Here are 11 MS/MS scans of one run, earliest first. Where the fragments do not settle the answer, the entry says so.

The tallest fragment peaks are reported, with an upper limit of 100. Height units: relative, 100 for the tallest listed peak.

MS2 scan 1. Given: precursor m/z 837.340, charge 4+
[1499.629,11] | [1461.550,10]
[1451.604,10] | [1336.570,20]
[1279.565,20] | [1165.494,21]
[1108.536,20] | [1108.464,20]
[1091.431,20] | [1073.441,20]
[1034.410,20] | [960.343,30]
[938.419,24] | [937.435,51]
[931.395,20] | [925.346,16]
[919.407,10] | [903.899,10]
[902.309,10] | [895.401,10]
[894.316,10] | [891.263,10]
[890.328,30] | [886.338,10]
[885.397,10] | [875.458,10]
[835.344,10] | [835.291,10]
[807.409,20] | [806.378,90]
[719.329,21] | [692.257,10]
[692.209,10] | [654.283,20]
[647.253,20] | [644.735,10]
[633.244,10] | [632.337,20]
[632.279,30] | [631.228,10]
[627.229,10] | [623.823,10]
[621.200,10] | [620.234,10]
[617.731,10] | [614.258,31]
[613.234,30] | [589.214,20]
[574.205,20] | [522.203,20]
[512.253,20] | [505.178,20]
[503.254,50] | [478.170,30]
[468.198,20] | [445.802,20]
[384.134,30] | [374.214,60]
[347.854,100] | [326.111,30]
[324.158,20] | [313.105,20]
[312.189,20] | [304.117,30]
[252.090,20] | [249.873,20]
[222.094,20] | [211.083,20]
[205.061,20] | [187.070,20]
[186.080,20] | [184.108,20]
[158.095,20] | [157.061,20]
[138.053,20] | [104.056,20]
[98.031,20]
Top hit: NASNDQSGEGM[Oxidation]LGAGTGM[Oxidation]DANGNGGNMSSEEQAR
Confidence: 0.50
Lower-ranked matches: NASNDGSEGGM[Oxidation]LNGTGTGMDANGNGNMSSEEQAR 0.20; NASNDGSEGGM[Oxidation]LNSAGTGMDANGNGNMSSEEQAR 0.20
More than one sequence is compatible with the scan.
Identified fragments for the leading candidate: y3 (374.21); y4 (503.25); y5 (632.28); y6 (719.33); y7 (806.38); y8 (937.44); y10 (1108.46); y11 (1165.49); y12 (1279.57); y13 (1336.57); b2 (186.08); b10 (960.34); y8-H2O (919.41); y9-NH3 (1034.41); y10-NH3 (1091.43); b6-NH3 (613.23); b9-NH3 (886.34); b17-CH4SO (1499.63); a2 (158.10); internal-SSE (304.12); immonium M (104.06)

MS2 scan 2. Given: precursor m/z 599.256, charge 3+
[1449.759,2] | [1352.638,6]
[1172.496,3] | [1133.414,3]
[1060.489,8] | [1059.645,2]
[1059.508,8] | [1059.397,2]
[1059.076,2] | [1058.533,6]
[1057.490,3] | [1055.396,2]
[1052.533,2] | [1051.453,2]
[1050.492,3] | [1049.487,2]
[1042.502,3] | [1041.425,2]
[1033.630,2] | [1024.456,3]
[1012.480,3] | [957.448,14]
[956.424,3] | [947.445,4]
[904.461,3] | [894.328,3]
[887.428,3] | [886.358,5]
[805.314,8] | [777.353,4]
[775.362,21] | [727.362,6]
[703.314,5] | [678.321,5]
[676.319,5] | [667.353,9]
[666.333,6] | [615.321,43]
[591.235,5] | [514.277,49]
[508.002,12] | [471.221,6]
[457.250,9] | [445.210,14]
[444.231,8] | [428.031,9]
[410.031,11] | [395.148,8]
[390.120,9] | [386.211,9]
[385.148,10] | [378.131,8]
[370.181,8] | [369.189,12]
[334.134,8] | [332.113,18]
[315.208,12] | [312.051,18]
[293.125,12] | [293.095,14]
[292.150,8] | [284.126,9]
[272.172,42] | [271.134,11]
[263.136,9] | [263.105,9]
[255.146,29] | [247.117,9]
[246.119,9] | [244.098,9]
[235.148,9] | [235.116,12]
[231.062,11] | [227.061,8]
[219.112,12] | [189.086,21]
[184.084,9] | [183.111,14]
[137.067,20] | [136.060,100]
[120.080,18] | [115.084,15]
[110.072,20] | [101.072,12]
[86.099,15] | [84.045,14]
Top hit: LSEDAFDDQC[Carbamidomethyl]TGANPR
Confidence: 0.90
Lower-ranked matches: none found
Theoretical neutral mass: 1794.7479 Da
Identified fragments: y2 (272.17); y3 (386.21); y4 (457.25); y5 (514.28); y6 (615.32); y7 (775.36); b4 (445.21); y2-NH3 (255.15); y3-NH3 (369.19); y8-NH3 (886.36); b2-H2O (183.11); internal-SED (332.11); internal-FDD (378.13); immonium E-H2O (84.05); immonium L/I (86.10); immonium Q (101.07); immonium F (120.08)

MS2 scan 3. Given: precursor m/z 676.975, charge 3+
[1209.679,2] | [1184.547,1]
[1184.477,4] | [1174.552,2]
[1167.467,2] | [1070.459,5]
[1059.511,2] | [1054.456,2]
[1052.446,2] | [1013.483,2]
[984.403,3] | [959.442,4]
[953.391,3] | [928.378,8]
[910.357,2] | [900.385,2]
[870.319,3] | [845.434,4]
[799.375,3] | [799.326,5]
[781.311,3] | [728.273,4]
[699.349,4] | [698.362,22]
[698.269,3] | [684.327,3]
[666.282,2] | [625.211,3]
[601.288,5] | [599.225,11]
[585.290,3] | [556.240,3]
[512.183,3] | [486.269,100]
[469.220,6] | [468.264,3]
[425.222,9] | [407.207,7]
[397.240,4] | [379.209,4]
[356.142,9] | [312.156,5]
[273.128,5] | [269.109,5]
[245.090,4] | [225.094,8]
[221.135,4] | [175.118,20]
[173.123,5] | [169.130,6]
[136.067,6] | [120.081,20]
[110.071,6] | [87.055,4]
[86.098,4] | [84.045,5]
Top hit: TVSHMQDEAANFPDPVDR
Confidence: 0.99
Lower-ranked matches: none found
Theoretical neutral mass: 2027.9007 Da
Identified fragments: y1 (175.12); y4 (486.27); y5 (601.29); y6 (698.36); y7 (845.43); y8 (959.44); b4 (425.22); b5 (556.24); b6 (684.33); b7 (799.33); b8 (928.38); b10 (1070.46); b11 (1184.48); b12++ (666.28); y2-NH3 (273.13); y4-H2O (468.26); y4-NH3 (469.22); y9-NH3 (1013.48); b4-H2O (407.21); b7-H2O (781.31); b8-H2O (910.36); b10-H2O (1052.45); b11-NH3 (1167.47); a2 (173.12); a8 (900.39); internal-SH (225.09); internal-HM (269.11); internal-DPV (312.16); internal-SHM (356.14); internal-HMQD (512.18); immonium E-H2O (84.05); immonium N (87.06); immonium H (110.07); immonium F (120.08)

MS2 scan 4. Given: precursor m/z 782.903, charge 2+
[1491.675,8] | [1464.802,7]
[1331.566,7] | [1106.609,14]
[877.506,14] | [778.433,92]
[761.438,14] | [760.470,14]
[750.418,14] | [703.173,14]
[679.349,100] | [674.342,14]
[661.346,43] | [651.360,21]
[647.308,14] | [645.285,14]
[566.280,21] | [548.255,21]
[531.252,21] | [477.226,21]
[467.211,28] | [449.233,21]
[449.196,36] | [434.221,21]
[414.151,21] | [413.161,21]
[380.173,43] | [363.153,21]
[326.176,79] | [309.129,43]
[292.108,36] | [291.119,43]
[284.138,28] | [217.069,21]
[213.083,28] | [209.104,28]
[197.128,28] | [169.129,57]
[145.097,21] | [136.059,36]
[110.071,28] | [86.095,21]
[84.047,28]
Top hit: GNHASVIVPVEAETAA
Confidence: 0.90
Lower-ranked matches: none found
Theoretical neutral mass: 1563.7893 Da
Identified fragments: b3 (309.13); b4 (380.17); b5 (467.21); b6 (566.28); b7 (679.35); b8 (778.43); b3-H2O (291.12); b3-NH3 (292.11); b4-NH3 (363.15); b5-H2O (449.20); b6-H2O (548.26); b7-H2O (661.35); a7 (651.36); internal-VP (197.13); internal-HA (209.10); internal-PVE (326.18); immonium E-H2O (84.05); immonium L/I (86.10); immonium H (110.07)

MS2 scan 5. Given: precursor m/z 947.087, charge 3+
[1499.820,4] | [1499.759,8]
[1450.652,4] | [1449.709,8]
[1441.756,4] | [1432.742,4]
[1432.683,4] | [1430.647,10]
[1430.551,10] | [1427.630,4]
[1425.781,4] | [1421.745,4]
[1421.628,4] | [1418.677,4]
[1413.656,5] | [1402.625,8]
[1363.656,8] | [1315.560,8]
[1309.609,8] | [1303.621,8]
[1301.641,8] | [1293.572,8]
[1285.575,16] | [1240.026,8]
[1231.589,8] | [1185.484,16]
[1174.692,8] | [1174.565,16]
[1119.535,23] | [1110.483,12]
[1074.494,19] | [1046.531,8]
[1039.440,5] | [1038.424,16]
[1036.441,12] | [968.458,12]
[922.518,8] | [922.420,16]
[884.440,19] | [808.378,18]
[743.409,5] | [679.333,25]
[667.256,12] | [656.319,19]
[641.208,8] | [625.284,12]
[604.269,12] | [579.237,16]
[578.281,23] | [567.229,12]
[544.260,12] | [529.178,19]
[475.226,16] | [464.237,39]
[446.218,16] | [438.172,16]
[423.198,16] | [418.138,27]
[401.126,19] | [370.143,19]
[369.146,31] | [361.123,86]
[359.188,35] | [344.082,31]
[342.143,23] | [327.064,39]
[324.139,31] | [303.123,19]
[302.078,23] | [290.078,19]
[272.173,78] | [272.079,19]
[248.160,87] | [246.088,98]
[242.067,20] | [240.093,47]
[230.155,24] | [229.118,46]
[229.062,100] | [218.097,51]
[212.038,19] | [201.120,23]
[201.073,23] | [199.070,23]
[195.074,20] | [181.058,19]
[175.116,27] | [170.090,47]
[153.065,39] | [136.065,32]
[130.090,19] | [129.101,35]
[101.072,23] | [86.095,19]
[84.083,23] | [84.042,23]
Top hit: NMDLEQEC[Carbamidomethyl]EQLREELNETNSETK
Confidence: 0.90
Lower-ranked matches: none found
Theoretical neutral mass: 2838.2284 Da
Identified fragments: y2 (248.16); y4 (464.24); y5 (578.28); y6 (679.33); y7 (808.38); y8 (922.42); y11 (1293.57); y12 (1449.71); y20++ (1240.03); b2 (246.09); b3 (361.12); y1-H2O (129.10); y1-NH3 (130.09); y2-H2O (230.16); y3-H2O (359.19); y4-H2O (446.22); y12-NH3 (1432.68); y18-NH3++ (1110.48); y19-H2O++ (1174.57); y20-NH3++ (1231.59); b2-NH3 (229.06); b3-NH3 (344.08); a2 (218.10); internal-QEC[Carbamidomethyl] (418.14); immonium E-H2O (84.04); immonium K-NH3 (84.08); immonium L/I (86.10); immonium Q (101.07)

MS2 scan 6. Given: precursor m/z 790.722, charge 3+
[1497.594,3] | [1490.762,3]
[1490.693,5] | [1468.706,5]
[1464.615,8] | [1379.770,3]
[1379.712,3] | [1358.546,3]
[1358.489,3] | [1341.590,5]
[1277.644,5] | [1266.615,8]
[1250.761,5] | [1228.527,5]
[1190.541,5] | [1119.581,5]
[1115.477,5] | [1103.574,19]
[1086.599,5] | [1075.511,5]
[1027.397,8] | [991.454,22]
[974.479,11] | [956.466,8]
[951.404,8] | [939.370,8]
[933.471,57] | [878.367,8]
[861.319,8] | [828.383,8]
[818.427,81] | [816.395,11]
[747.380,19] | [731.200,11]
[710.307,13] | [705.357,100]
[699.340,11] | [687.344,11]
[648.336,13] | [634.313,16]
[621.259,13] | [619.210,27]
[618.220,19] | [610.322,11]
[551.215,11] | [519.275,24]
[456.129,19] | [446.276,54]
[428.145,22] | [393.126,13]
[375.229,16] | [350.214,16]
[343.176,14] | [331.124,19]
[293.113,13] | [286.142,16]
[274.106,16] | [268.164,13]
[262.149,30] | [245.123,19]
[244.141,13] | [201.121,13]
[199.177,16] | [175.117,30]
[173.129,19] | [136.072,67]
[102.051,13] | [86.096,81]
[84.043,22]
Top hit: LLQDDNYEIYGLDIGSDAISR
Confidence: 0.99
Lower-ranked matches: none found
Theoretical neutral mass: 2369.1387 Da
Identified fragments: y1 (175.12); y2 (262.15); y3 (375.23); y4 (446.28); y6 (648.34); y7 (705.36); y8 (818.43); y9 (933.47); y11 (1103.57); y12 (1266.62); y13 (1379.71); b6 (699.34); b8 (991.45); y2-H2O (244.14); y2-NH3 (245.12); y7-H2O (687.34); y14-H2O (1490.76); a2 (199.18); internal-IS-CO (173.13); internal-IS (201.12); internal-SDA (274.11); internal-GLD (286.14); internal-YE (293.11); internal-GSDA (331.12); immonium E-H2O (84.04); immonium L/I (86.10)

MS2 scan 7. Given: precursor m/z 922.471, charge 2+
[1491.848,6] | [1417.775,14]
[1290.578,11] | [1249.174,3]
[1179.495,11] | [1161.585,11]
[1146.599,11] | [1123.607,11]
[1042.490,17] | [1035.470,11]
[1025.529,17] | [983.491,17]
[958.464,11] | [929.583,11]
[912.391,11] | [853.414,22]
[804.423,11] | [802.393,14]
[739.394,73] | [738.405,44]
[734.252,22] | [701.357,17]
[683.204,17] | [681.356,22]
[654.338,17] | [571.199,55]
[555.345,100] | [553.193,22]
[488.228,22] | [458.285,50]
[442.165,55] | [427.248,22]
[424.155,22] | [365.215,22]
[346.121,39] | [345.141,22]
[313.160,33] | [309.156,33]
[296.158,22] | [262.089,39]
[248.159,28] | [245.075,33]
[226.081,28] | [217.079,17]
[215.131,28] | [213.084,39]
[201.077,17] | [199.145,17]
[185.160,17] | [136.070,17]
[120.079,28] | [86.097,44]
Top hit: [Gln->pyro-Glu]-QNTDEYIDTILPPLTK
Confidence: 0.90
Lower-ranked matches: none found
Theoretical neutral mass: 1842.9251 Da
Identified fragments: y2 (248.16); y4 (458.29); y5 (555.35); b2 (226.08); b4 (442.17); b5 (571.20); b6 (734.25); b4-H2O (424.16); b5-H2O (553.19); internal-TDE (346.12); immonium L/I (86.10)

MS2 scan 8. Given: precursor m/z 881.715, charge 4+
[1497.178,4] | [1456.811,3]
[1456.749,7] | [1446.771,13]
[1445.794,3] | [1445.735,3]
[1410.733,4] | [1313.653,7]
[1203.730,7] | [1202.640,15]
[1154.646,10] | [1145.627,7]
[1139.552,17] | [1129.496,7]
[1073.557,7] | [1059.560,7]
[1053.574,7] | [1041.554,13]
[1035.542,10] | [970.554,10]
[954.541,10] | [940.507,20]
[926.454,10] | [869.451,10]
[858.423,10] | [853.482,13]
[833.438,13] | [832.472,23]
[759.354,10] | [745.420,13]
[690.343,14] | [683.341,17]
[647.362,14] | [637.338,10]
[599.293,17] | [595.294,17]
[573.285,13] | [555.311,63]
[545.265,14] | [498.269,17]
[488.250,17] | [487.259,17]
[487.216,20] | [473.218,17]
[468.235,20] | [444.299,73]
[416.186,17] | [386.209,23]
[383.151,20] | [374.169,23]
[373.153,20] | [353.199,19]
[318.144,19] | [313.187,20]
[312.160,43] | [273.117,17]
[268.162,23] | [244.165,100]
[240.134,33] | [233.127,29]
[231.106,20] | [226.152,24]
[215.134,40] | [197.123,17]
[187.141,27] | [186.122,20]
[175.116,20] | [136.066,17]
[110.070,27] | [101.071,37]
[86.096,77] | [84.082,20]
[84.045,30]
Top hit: TIATENAPAAIGPYVQGVDLGSMIITSGQIPVDPK
Confidence: 0.90
Lower-ranked matches: none found
Theoretical neutral mass: 3522.8280 Da
Identified fragments: y2 (244.17); y5 (555.31); y8 (853.48); y10 (1041.55); y11 (1154.65); b2 (215.13); b9 (869.45); b10 (940.51); b11 (1053.57); y2-H2O (226.15); b2-H2O (197.12); b3-H2O (268.16); b5-H2O (498.27); b7-H2O (683.34); b11-H2O (1035.54); a2 (187.14); internal-APA (240.13); internal-SGQ (273.12); internal-PVD (312.16); internal-AAIG (313.19); internal-GPY (318.14); internal-TSGQ (374.17); internal-SGQI (386.21); internal-ATEN (416.19); internal-PYVQ (488.25); immonium E-H2O (84.05); immonium K-NH3 (84.08); immonium L/I (86.10); immonium Q (101.07)

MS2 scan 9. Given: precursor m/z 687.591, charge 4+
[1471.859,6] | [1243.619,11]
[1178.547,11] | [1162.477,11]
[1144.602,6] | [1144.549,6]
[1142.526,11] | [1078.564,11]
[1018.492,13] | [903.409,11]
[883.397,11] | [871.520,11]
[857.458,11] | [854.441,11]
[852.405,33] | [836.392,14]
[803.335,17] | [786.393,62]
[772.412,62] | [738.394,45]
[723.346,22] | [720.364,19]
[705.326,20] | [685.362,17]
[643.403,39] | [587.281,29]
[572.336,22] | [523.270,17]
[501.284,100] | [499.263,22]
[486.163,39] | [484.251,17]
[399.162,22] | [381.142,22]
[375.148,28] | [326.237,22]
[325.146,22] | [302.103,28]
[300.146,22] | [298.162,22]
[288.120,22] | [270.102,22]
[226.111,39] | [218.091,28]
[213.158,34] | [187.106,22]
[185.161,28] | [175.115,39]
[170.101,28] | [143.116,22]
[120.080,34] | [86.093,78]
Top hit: QPGDEPVFTSTLALDMSSVEASLAGPK
Confidence: 0.90
Lower-ranked matches: none found
Theoretical neutral mass: 2746.3371 Da
Identified fragments: y6 (572.34); y7 (643.40); y8 (772.41); y9 (871.52); y11++ (523.27); y15++ (738.39); b2 (226.11); b7 (723.35); y9-NH3 (854.44); y16-NH3++ (786.39); b4-NH3 (381.14); b7-H2O (705.33); b8-H2O (852.41); b11-NH3 (1142.53); internal-EAS (288.12); internal-GDE (302.10); immonium L/I (86.09); immonium F (120.08)

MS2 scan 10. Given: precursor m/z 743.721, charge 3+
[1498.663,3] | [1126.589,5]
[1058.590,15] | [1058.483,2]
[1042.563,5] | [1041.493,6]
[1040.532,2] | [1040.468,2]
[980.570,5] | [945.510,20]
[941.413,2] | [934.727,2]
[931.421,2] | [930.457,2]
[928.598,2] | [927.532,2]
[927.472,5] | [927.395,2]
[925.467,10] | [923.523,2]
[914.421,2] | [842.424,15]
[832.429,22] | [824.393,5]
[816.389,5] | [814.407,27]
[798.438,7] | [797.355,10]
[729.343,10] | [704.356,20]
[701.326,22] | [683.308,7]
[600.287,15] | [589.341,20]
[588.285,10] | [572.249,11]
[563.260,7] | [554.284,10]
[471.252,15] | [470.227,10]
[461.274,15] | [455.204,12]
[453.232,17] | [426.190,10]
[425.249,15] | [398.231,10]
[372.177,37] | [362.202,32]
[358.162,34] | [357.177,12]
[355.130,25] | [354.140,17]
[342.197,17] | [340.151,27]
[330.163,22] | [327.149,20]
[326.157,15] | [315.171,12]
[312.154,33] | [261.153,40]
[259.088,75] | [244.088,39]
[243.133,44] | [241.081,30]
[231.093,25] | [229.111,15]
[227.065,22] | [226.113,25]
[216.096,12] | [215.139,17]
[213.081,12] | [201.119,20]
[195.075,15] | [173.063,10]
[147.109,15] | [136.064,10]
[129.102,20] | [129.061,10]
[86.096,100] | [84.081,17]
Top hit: EEVIEELTDLLIQDGAVTNK
Confidence: 0.99
Lower-ranked matches: none found
Theoretical neutral mass: 2228.1424 Da
Identified fragments: y1 (147.11); y2 (261.15); y3 (362.20); y4 (461.27); y6 (589.34); y7 (704.36); y8 (832.43); y9 (945.51); y10 (1058.59); b2 (259.09); b3 (358.16); b4 (471.25); b5 (600.29); b6 (729.34); b7 (842.42); b9 (1058.48); y1-H2O (129.10); y8-H2O (814.41); y9-H2O (927.47); y10-H2O (1040.53); b2-H2O (241.08); b3-H2O (340.15); b4-H2O (453.23); b7-H2O (824.39); b8-H2O (925.47); b9-H2O (1040.47); a2 (231.09); a3 (330.16); internal-LT (215.14); internal-TN (216.10); internal-IE (243.13); internal-VTN (315.17); internal-IQD (357.18); internal-IEE (372.18); immonium K-NH3 (84.08); immonium L/I (86.10)

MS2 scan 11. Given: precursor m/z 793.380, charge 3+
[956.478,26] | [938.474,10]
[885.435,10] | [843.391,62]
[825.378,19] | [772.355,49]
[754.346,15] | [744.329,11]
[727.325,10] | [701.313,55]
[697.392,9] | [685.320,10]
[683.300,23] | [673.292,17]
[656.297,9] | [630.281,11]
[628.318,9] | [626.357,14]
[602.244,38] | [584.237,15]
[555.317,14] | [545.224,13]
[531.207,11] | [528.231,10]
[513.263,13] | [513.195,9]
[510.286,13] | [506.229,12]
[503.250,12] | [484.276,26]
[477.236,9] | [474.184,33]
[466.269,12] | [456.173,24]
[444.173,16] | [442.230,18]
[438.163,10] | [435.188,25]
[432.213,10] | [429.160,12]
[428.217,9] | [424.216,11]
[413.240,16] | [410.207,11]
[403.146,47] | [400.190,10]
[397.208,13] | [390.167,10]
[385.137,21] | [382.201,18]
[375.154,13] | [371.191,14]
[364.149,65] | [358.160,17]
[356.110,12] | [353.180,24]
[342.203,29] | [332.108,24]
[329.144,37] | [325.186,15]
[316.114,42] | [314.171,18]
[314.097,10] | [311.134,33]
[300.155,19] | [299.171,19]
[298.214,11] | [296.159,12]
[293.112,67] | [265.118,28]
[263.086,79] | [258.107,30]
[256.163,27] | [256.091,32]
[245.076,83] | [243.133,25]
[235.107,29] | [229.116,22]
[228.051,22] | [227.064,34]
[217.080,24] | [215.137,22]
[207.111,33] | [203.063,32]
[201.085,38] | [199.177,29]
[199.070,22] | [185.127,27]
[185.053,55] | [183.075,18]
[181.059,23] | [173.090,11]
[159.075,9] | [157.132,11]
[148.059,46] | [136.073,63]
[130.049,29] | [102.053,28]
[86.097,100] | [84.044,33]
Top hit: ASDEAQVAALLDAAAYEALLEDE
Confidence: 0.90
Lower-ranked matches: none found
Theoretical neutral mass: 2377.1173 Da
Identified fragments: y1 (148.06); y2 (263.09); b2 (159.08); b4 (403.15); b5 (474.18); b6 (602.24); b7 (701.31); b8 (772.36); b9 (843.39); b10 (956.48); y1-H2O (130.05); y2-H2O (245.08); b3-H2O (256.09); b4-H2O (385.14); b5-H2O (456.17); b6-H2O (584.24); b7-H2O (683.30); b8-H2O (754.35); b9-H2O (825.38); b10-H2O (938.47); a4 (375.15); internal-AAL (256.16); internal-DAA (258.11); internal-EAL-H2O (296.16); internal-ALL (298.21); internal-AQV (299.17); internal-LDA (300.16); internal-EAQ-H2O (311.13); internal-SDE-H2O (314.10); internal-EAL (314.17); internal-DEA (316.11); internal-EAQ (329.14); internal-SDE (332.11); internal-LLD (342.20); internal-LED (358.16); internal-AYE (364.15); internal-LDAA (371.19); internal-ALLD (413.24); internal-EAQV (428.22); internal-AAYE (435.19); internal-DEAQ (444.17); internal-YEAL (477.24); immonium E-H2O (84.04); immonium L/I (86.10); immonium E (102.05); immonium Y (136.07)

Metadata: Digestion of the proteins employed trypsin.